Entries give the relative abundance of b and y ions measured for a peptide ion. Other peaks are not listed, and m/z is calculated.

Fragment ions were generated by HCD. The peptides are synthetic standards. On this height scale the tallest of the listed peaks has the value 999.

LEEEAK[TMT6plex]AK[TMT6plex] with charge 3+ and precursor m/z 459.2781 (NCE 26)
243.134; 230 <b2>
372.177; 40 <b3>
376.276; 80 <y1>
402.789; 160 <y3²⁺>
438.308; 220 <y4²⁺>
447.313; 150 <y2>
465.261; 20 <b6²⁺>
501.219; 10 <b4>
502.829; 260 <y5²⁺>
567.350; 999 <y6²⁺>
631.871; 260 <y7²⁺>

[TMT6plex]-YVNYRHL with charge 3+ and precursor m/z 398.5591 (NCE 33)
132.102; 170 <y1>
269.161; 130 <y2>
294.666; 40 <y4²⁺>
351.688; 10 <y5²⁺>
393.234; 999 <b1>
401.222; 10 <y6²⁺>
425.262; 130 <y3>
463.258; 639 <b5²⁺>
492.302; 320 <b2>
531.788; 200 <b6²⁺>
588.325; 180 <y4>
606.345; 180 <b3>
702.368; 160 <y5>
769.408; 80 <b4>
801.437; 40 <y6>
925.509; 40 <b5>

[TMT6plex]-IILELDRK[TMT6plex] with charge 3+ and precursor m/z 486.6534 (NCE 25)
266.692; 909 <y2²⁺>
343.254; 100 <b1>
376.276; 120 <y1>
380.748; 999 <y4²⁺>
456.338; 100 <b2>
501.811; 60 <y6²⁺>
541.842; 100 <b7²⁺>
558.353; 160 <y7²⁺>
569.422; 150 <b3>
698.465; 629 <b4>
811.549; 50 <b5>
926.576; 330 <b6>

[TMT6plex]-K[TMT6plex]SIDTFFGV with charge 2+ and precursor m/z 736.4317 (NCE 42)
118.086; 20 <y1>
175.108; 50 <y2>
322.176; 20 <y3>
451.789; 999 <b4²⁺>
502.313; 370 <b5²⁺>
575.847; 140 <b6²⁺>
587.428; 50 <b1>
649.381; 20 <b7²⁺>
674.460; 30 <b2>
677.892; 10 <b8²⁺>
787.544; 20 <b3>
902.571; 130 <b4>
1003.619; 50 <b5>
1150.687; 10 <b6>

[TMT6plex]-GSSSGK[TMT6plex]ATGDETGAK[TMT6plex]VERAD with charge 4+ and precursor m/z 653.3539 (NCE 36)
361.183; 10 <y3>
588.333; 20 <y9²⁺>
652.854; 70 <y10²⁺>
653.854; 999 <b10²⁺>
674.707; 10 <b15³⁺>
718.375; 20 <b11²⁺>
750.744; 10 <b17³⁺>

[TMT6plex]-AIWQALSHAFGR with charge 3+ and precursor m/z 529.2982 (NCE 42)
175.119; 609 <y1>
232.140; 50 <y2>
294.156; 230 <y5²⁺>
301.207; 380 <b1>
337.672; 70 <y6²⁺>
379.209; 220 <y3>
414.291; 999 <b2>
450.246; 589 <y4>
587.305; 250 <y5>
600.371; 500 <b3>
674.337; 529 <y6>
728.429; 450 <b4>
787.421; 180 <y7>
799.466; 280 <b5>
858.458; 170 <y8>
912.550; 40 <b6>
986.517; 50 <y9>
999.582; 20 <b7>

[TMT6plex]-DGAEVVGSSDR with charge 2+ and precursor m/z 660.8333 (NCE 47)
175.119; 999 <y1>
290.146; 70 <y2>
345.197; 240 <b1>
377.178; 40 <y3>
402.219; 120 <b2>
464.210; 30 <y4>
473.256; 180 <b3>
521.231; 60 <y5>
602.298; 539 <b4>
620.300; 40 <y6>
701.367; 200 <b5>
719.368; 60 <y7>
800.435; 30 <b6>
848.411; 10 <y8>
857.457; 20 <b7>
976.469; 110 <y10>

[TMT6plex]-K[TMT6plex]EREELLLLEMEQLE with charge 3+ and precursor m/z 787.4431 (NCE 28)
148.060; 117 <y1>
261.145; 337 <y2>
389.203; 65 <y3>
518.246; 39 <y4>
678.916; 156 <b7²⁺>
735.458; 221 <b8²⁺>
792.000; 311 <b9²⁺>
856.522; 856 <b10²⁺>
922.042; 389 <b11²⁺>
986.563; 856 <b12²⁺>
1050.592; 999 <b13²⁺>
1107.134; 117 <b14²⁺>

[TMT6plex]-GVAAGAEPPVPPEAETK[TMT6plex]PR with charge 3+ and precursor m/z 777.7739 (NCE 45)
175.119; 170 <y1>
272.172; 260 <y2>
287.192; 220 <b1>
365.742; 30 <y4²⁺>
386.260; 390 <b2>
457.297; 460 <b3>
465.782; 50 <y6²⁺>
528.334; 370 <b4>
578.830; 180 <y8²⁺>
585.356; 999 <b5>
627.356; 80 <y9²⁺>
656.393; 759 <b6>
730.477; 120 <y4>
785.435; 969 <b7>
859.520; 40 <y5>
882.488; 80 <b8>
930.557; 110 <y6>
1059.600; 60 <y7>
1156.652; 180 <y8>
1253.705; 200 <y9>
1449.826; 20 <y11>

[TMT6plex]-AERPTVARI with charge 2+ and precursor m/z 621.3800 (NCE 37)
132.102; 13 <y1>
288.203; 25 <y2>
301.207; 114 <b1>
359.240; 25 <y3>
392.729; 25 <b5²⁺>
406.759; 202 <y7²⁺>
430.250; 291 <b2>
442.264; 25 <b6²⁺>
458.309; 25 <y4>
471.280; 38 <y8²⁺>
477.782; 101 <b7²⁺>
555.833; 999 <b8²⁺>
559.356; 25 <y5>
586.351; 228 <b3>
656.409; 316 <y6>
812.510; 63 <y7>
883.520; 25 <b6>
954.557; 164 <b7>